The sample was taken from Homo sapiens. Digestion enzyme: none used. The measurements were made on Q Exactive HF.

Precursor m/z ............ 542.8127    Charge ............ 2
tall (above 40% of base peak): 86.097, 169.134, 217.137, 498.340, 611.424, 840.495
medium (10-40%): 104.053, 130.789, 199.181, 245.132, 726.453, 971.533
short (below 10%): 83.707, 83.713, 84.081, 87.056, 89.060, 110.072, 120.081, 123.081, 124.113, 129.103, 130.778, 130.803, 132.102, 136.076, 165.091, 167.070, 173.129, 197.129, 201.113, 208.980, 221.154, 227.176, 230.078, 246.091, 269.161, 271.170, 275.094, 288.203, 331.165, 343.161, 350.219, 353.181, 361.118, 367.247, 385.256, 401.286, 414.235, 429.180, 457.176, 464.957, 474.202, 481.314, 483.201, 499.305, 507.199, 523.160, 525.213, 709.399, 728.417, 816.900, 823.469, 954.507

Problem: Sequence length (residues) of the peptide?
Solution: 9 residues.

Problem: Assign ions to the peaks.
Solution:
  86.097 imm(L/I)
  87.056 imm(N)
  104.053 imm(M)
  132.102 y1
  217.137 a2
  230.078 int. ND
  245.132 b2
  246.091 int. MN
  288.203 y2
  343.161 int. NDI
  361.118 int. MND
  367.247 int. PIR
  401.286 y3
  457.176 b4-17
  474.202 b4
  481.314 y4-17
  498.340 y4
  611.424 y5
  726.453 y6
  823.469 y7-17
  840.495 y7
  954.507 y8-17
  971.533 y8

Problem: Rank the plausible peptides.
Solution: IMNDIPIRL, 99%

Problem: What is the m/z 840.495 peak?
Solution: Ion y7 is the peak at m/z 840.495: the last 7 residues (NDIPIRL), charge 1+.